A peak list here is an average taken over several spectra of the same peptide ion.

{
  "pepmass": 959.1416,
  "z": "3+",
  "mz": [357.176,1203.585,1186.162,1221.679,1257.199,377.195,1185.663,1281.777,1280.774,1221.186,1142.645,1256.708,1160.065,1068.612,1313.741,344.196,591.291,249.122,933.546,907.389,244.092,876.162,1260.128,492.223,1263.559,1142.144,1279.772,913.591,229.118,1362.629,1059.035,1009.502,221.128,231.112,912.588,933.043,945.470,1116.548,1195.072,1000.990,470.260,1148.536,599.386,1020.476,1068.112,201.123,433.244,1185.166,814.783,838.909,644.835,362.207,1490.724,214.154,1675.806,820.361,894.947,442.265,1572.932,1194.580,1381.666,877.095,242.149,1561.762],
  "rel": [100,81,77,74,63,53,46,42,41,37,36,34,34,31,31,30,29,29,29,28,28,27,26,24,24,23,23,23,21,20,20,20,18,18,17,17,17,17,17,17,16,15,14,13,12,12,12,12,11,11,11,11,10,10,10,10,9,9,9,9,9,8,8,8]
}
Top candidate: IDQLSSDVQTLNAKVDQLSNDVN(+0.98)AMR
Reliability: 99%
PTMs: deamidation on N23; Monoisotopic mass: 2874.4029 Da; Share of listed intensity explained: 45%; Protein match: Major outer membrane lipoprotein Lpp (lpp, P69776); Location: 27-52; Species: Escherichia coli; Stretches of unproven order: N20-D21, A24-R26
Fragment ions:
* 377.195 = y3
* 492.223 = y4
* 591.291 = y5
* 820.361 = y7
* 907.389 = y8
* 1020.476 = y9
* 1148.536 = y10
* 1263.559 = y11
* 1362.629 = y12
* 1490.724 = y13
* 1561.762 = y14
* 1675.806 = y15
* 894.947 = y16^2
* 945.470 = y17^2
* 1009.502 = y18^2
* 1059.035 = y19^2
* 1116.548 = y20^2
* 1160.065 = y21^2
* 1203.585 = y22^2
* 1260.128 = y23^2
* 1381.666 = y25^2
* 229.118 = b2
* 357.176 = b3
* 470.260 = b4
* 1000.990 = y18-17^2
* 1194.580 = y22-18^2
* 1195.072 = y22-17^2
* 201.123 = a2
* 442.265 = a4
* 214.154 = int QL-28
* 242.149 = int QL
* 244.092 = int DQ

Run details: The sample material stems from Escherichia coli. For these spectra the fragmentation method was HCD.